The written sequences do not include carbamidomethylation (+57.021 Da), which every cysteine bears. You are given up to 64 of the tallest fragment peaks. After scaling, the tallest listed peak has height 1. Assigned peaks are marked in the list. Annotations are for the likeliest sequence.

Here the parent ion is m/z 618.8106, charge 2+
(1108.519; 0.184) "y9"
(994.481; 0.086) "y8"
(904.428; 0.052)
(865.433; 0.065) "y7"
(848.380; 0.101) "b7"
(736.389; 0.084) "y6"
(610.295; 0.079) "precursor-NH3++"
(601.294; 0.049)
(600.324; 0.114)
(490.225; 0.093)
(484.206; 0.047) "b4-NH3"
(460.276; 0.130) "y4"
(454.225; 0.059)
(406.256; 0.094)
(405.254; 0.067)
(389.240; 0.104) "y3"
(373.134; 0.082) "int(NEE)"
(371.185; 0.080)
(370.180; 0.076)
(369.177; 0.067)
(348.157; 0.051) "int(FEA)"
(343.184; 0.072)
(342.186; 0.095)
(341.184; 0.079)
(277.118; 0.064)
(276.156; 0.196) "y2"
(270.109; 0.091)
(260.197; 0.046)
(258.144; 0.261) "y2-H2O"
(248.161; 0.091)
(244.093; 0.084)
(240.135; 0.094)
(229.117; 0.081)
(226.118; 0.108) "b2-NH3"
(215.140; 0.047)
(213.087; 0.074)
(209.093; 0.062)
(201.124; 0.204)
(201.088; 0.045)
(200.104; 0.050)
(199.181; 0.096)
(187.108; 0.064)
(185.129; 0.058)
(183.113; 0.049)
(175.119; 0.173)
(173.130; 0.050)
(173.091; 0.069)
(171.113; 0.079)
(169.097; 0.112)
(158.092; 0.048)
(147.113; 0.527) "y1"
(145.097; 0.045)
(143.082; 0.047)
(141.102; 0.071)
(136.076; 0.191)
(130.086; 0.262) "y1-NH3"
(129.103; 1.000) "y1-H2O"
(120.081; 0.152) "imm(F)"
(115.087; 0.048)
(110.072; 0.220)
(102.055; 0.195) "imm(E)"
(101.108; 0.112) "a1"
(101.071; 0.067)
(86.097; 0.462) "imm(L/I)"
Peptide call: KNEEFEALEK
Confidence: confident
Modified residues: none; Molecular formula: C54H85N13O20; Monoisotopic mass: 1235.6034 Da; Precursor mass error: +2.6 ppm; Share of listed intensity explained: 55%; Backbone bonds with an ion: 8 of 9; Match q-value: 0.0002; Protein match: MYOsin heavy chain structural genes (myo-5, Q21000); Position in protein: 855-864; Species: Caenorhabditis elegans; Order not shown by the fragments: F5-E6

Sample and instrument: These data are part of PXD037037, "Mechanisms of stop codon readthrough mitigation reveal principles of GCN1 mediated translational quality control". The study's record names Caenorhabditis elegans and Homo sapiens. Proteolysis: trypsin. Peptides were fragmented with HCD and the spectra were recorded on Q Exactive HF.